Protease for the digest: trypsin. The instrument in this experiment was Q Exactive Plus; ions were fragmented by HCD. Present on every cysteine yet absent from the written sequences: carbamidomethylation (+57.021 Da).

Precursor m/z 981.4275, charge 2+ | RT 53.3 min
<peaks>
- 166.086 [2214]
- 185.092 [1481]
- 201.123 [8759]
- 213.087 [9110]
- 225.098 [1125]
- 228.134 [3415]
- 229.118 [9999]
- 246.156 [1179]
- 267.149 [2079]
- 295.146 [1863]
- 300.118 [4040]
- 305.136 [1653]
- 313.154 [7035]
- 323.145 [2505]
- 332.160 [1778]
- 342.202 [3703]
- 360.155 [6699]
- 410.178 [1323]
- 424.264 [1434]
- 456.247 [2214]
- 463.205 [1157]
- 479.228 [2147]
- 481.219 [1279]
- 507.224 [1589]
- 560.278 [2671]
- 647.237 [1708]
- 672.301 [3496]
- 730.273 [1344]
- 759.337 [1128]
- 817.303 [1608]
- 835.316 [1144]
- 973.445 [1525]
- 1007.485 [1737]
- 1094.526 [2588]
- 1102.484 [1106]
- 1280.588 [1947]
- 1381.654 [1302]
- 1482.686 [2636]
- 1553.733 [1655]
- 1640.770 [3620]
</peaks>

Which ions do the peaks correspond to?
y1 = 166.09; y2 = 313.15; y5 = 672.30; y6 = 759.34; b2 = 229.12; b3 = 342.20; b4 = 456.25; b10 = 1102.48; y2-H2O = 295.15; a2 = 201.12; int(PDS) = 300.12; int(PDF) = 360.16; int(PDFF) = 507.22; int(PDSSME) = 647.24

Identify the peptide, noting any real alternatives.
DILNPDSSMETSPDFFF
Certainty: 0.99

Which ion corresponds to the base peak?
m/z 229.118 corresponds to b2, i.e. the first 2 residues (DI), charge 1+.